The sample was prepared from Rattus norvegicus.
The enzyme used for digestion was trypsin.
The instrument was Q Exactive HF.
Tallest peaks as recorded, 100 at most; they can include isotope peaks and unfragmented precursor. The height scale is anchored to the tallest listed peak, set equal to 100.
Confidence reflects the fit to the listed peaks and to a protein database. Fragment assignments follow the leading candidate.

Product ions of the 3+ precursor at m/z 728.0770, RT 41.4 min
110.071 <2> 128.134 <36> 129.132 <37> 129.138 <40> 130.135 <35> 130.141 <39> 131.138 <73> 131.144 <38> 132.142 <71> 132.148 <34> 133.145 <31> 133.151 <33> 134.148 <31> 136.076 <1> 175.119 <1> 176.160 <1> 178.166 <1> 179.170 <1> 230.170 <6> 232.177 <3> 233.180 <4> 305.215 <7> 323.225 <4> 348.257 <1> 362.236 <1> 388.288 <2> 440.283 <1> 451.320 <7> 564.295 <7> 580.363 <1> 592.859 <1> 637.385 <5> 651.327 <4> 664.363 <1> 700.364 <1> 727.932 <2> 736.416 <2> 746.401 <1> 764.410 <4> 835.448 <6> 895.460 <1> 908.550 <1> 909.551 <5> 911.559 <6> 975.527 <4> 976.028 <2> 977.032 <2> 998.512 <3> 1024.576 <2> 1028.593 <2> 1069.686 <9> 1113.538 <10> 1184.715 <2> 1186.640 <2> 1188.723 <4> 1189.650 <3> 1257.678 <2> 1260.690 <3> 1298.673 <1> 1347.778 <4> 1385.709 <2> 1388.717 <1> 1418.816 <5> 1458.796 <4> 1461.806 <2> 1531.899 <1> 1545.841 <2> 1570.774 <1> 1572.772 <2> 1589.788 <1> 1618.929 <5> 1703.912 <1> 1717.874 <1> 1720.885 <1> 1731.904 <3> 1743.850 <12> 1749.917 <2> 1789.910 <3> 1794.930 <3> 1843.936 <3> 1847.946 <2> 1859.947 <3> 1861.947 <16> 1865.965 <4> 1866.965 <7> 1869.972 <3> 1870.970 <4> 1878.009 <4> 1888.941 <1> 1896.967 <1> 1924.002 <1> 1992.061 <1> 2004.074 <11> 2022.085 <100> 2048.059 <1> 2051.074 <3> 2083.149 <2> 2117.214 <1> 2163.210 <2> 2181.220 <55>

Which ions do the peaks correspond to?
451.32	y1
580.36	y2
637.39	y3
1069.69	y4
1184.72	y5
592.86	y5^2
1347.78	y6
1418.82	y7
1531.90	y8
1618.93	y9
362.24	b1
564.30	b3
651.33	b4
764.41	b5
835.45	b6
998.51	b7
1113.54	b8
1545.84	b9
1731.90	b11
746.40	b5-H2O
736.42	a5
1703.91	a11
136.08	Imm-Y
305.22	tag ion
128.13	tag reporter
129.13	tag reporter
129.14	tag reporter
130.14	tag reporter
130.14	tag reporter
131.14	tag reporter
131.14	tag reporter
132.14	tag reporter
132.15	tag reporter
133.15	tag reporter
133.15	tag reporter
134.15	tag reporter

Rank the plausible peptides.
{"(+304.21)-GSDSIAYDK(+304.21)GEK(+304.21)": "99%"}

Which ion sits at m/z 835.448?
m/z 835.448 is b6: the first 6 residues (GSDSIA), charge 1+.

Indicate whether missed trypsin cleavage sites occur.
The number of missed sites is 1: after K9.

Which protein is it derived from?
Alpha-adducin (Add1, Q63028), residues 132 to 143.